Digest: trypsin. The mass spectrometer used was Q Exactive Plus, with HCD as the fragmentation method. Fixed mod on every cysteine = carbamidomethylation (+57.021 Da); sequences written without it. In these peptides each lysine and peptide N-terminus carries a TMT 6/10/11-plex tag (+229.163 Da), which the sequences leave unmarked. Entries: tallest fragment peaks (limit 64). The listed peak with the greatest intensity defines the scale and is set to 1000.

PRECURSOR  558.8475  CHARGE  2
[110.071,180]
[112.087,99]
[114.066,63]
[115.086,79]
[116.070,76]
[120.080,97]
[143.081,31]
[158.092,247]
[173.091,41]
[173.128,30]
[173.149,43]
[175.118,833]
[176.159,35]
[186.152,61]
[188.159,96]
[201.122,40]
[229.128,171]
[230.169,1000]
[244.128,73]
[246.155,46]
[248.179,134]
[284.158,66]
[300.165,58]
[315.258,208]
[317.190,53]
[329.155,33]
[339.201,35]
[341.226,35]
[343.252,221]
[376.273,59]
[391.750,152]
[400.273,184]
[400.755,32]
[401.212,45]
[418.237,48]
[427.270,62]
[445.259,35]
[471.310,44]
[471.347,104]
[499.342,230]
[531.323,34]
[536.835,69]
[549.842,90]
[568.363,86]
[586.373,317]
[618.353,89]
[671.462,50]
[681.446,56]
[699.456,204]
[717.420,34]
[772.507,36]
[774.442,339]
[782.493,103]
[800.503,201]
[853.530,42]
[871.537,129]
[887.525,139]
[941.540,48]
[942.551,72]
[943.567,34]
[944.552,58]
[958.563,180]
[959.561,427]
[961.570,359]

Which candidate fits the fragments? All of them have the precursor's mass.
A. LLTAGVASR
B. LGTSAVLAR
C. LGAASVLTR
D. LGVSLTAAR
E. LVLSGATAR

D
The b and y ion matches total 3 for A, 7 for B, 6 for C, 15 for D and 7 for E.

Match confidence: firm, 99%
Fragment annotation: 112.087 -> Imm-R-NH3, 115.086 -> int. AA-CO, 143.081 -> int. AA, 158.092 -> y1-NH3, 173.091 -> int. TA, 173.128 -> int. SL-CO, 175.118 -> y1, 201.122 -> int. SL, 229.128 -> y2-NH3, 230.169 -> whole tag, 244.128 -> int. GVS, 246.155 -> y2, 300.165 -> y3-NH3, 315.258 -> a1, 317.190 -> y3, 343.252 -> b1, 400.273 -> b2, 401.212 -> y4-NH3, 418.237 -> y4, 471.347 -> a3, 499.342 -> b3, 531.323 -> y5, 549.842 -> prec-H2O 2+, 568.363 -> b4-H2O, 586.373 -> b4, 618.353 -> y6, 671.462 -> a5, 681.446 -> b5-H2O, 699.456 -> b5, 717.420 -> y7, 772.507 -> a6, 774.442 -> y8, 782.493 -> b6-H2O, 800.503 -> b6, 853.530 -> b7-H2O, 871.537 -> b7